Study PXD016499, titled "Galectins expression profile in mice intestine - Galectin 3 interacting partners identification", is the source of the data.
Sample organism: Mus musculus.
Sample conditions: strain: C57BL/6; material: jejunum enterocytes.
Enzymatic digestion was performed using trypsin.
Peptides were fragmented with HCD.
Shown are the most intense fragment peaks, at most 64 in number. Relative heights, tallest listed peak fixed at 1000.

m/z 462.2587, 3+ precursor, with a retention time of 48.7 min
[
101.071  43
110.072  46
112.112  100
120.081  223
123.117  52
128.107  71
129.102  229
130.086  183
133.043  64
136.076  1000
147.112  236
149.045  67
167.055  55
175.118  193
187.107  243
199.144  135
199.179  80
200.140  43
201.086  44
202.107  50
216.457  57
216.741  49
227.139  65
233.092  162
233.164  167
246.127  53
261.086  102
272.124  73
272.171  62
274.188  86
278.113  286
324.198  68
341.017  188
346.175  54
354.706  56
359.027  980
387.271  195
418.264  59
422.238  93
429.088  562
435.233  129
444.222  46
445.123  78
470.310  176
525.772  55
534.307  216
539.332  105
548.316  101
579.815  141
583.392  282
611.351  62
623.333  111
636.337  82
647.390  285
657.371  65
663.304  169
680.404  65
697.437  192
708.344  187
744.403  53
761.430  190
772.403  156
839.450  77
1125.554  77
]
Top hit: (+26)-ISVREPMQTGIK, probability 35%
Fragment assignments:
y1	147.11
y4	418.26
y10 2+	579.82
y11 2+	623.33
b2	227.14
b5	611.35
b6 2+	354.71
b7	839.45
y1-H2O	129.10
y1-NH3	130.09
b9-H2O 2+	525.77
a1	112.11
a2	199.14
Q immonium	101.07